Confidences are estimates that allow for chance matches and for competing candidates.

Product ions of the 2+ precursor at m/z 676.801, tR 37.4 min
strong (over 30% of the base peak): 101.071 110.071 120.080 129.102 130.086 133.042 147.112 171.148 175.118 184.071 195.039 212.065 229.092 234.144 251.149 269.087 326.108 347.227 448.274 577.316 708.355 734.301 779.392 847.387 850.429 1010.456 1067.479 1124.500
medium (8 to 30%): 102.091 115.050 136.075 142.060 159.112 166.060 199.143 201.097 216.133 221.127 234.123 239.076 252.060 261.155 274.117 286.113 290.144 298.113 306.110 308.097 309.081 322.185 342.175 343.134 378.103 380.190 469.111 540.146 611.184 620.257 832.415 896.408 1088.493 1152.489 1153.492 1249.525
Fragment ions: 115.050 int GG; 129.102 y1-H2O; 130.086 y1-NH3; 133.042 imm(C(cam)); 147.112 y1; 201.097 a2; 212.065 b2-NH3; 216.133 y2-H2O; 229.092 b2; 234.144 y2; 269.087 b3-NH3; 286.113 b3; 326.108 b4-NH3; 343.134 b4; 347.227 y3; 448.274 y4; 577.316 y5; 708.355 y6; 779.392 y7; 832.415 y8-H2O; 850.429 y8; 1010.456 y9; 1067.479 y10; 1124.500 y11
Top candidate: NNGGC[Carbamidomethyl]AAMETLSK, probability 0.99
PTMs: carbamidomethylation on C5; Molecular formula: C52H89N17O21S2; Monoisotopic mass: 1351.5860 Da; Source protein: Phosphoserine aminotransferase (PSAT1, A0A671XPG8); Neutral mass: 1351.587 Da

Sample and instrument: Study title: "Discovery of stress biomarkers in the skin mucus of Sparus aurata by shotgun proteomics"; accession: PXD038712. The analysed material came from Sparus aurata. The sample: material: skin mucus; treatment: hypoxia. Digestion enzyme: trypsin. Instrument: Q Exactive.